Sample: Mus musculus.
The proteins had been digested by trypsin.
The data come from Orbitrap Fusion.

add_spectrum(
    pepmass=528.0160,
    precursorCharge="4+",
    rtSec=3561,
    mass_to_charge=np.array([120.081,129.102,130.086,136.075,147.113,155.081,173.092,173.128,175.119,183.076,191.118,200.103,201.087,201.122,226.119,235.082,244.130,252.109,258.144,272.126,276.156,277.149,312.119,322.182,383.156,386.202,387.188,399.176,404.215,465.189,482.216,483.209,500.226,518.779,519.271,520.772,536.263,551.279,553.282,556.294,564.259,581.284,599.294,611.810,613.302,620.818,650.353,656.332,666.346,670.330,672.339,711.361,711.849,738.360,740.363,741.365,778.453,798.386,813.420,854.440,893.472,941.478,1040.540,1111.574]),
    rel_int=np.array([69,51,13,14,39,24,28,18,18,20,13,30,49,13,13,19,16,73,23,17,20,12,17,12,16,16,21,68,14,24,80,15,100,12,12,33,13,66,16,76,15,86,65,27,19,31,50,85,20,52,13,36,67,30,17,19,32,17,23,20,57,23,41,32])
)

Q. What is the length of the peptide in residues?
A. 18 amino acid residues.

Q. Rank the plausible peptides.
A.
1) NHFTVAQAEAFDKVFQEK | 99%

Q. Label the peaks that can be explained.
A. imm F at 120.08; y1-H2O at 129.10; y1-NH3 at 130.09; y1 at 147.11; int(AE-CO) at 173.09; int(TV-CO) at 173.13; int(AE-H2O) at 183.08; int(AQ) at 200.10; int(AE) at 201.09; int(TV) at 201.12; b2-NH3 at 235.08; int(DK) at 244.13; b2 at 252.11; y2-H2O at 258.14; int(AEA) at 272.13; y2 at 276.16; y3-H2O at 386.20; y3-NH3 at 387.19; b3 at 399.18; y3 at 404.22; b4-H2O at 482.22; b4 at 500.23; y8^2 at 520.77; y4 at 551.28; y9^2 at 556.29; b5-H2O at 581.28; b5 at 599.29; y10-H2O^2 at 611.81; y10^2 at 620.82; y5 at 650.35; y11^2 at 656.33; b6 at 670.33; y12-H2O^2 at 711.36; y12-NH3^2 at 711.85; y6 at 778.45; b7 at 798.39; y7 at 893.47; y8 at 1040.54; y9 at 1111.57

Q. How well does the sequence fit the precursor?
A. Error in ppm: +1.0 (calculated m/z 528.0155).

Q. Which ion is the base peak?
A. The peak at m/z 500.226 is b4: the first 4 residues (NHFT), charge 1+.

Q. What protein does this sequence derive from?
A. Sulfotransferase 2A1 (Sult2a1, P52843), residues 256 to 273 (other genes whose proteins hold it: 3).

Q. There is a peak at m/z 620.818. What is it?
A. m/z 620.818, ion y10^2, the last 10 residues (EAFDKVFQEK), charge 2+.